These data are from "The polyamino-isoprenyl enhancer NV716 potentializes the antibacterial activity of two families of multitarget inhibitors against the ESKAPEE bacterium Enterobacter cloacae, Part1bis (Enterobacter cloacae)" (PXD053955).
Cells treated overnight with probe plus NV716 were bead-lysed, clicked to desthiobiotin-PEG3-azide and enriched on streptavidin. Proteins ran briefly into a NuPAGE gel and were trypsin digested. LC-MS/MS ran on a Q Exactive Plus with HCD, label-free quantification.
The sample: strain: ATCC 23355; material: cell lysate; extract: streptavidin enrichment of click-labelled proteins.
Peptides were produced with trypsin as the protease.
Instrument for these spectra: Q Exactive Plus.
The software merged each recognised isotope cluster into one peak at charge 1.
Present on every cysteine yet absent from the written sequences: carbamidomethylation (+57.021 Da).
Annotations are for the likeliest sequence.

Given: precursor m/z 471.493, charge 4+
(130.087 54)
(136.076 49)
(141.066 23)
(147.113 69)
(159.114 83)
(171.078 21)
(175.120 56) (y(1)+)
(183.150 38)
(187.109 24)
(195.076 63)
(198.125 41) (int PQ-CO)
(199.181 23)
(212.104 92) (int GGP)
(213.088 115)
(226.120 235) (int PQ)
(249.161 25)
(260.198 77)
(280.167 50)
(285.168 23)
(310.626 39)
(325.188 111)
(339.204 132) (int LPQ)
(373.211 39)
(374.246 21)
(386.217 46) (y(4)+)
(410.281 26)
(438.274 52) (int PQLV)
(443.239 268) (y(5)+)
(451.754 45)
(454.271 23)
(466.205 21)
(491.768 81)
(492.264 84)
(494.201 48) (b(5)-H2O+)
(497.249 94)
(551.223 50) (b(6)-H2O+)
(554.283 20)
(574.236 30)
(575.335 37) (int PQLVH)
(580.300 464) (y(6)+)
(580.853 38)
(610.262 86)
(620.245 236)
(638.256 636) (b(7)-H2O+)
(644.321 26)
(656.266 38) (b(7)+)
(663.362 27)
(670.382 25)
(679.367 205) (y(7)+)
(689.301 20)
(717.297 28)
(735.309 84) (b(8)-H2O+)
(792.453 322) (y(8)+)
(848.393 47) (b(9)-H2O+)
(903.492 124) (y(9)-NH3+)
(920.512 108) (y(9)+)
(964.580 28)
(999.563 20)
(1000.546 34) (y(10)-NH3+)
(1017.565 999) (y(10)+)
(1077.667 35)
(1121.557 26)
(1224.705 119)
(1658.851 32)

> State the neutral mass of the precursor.
Applying (m/z − 1.00728) × 4 yields 1881.943 Da.

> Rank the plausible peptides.
ESTGHGSPLPQLVHGGPGR (firm)

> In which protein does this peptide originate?
Phenylacetic acid degradation bifunctional protein PaaZ (paaZ, A0A7H8UH34), residues 459 to 477 (shared; other genes: 7).

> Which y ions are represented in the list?
y1, y4, y5, y6, y7, y8, y9 and y10.